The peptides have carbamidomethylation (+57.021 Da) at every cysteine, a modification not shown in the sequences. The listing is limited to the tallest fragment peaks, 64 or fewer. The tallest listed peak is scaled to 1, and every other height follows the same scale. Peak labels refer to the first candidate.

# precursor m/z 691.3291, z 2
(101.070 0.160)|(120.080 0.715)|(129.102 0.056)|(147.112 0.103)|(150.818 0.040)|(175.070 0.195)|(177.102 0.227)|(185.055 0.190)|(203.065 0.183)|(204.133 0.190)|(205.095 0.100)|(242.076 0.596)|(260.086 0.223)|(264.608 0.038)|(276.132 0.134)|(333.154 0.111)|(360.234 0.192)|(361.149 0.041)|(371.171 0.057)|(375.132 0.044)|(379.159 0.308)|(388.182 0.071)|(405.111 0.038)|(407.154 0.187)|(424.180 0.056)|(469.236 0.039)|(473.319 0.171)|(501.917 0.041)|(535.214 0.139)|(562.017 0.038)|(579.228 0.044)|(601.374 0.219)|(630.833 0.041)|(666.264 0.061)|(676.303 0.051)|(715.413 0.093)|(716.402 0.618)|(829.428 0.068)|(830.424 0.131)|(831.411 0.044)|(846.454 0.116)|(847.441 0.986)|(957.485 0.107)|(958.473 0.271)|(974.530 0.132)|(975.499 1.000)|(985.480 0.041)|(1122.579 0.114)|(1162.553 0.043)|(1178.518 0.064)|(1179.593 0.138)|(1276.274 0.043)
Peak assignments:
147.11	y1
204.13	y2
360.23	y3
473.32	y4
601.37	y5
716.40	y6
847.44	y7
975.50	y8
1122.58	y9
1179.59	y10
203.07	b2
260.09	b3
407.15	b4
535.21	b5
1178.52	b10
129.10	y1-H2O
830.42	y7-NH3
958.47	y8-NH3
1162.55	y10-NH3
185.06	b2-H2O
242.08	b3-H2O
175.07	a2
379.16	a4
177.10	int(GF-CO)
205.10	int(GF)
276.13	int(FQ)
333.15	int(GFQ)
375.13	int(QMN[Deamidated])
101.07	imm. Q
120.08	imm. F
Top candidate: DSGFQMN[Deamidated]QLRGK
Posterior probability: 0.90
Next best: DSGFQMNQ[Deamidated]LRGK [0.05]
Positional isomers that this scan does not fully resolve.
Formula: C57H92N18O20S
Calculated mass: 1380.6456 Da
Share of listed intensity explained: 86%
Bond coverage: 10 of 11

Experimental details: This sample is of Homo sapiens origin. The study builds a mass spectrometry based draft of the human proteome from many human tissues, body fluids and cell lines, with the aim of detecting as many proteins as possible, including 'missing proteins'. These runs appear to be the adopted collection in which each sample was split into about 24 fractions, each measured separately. Proteins were cut into peptides with trypsin. Fragmentation mode: HCD.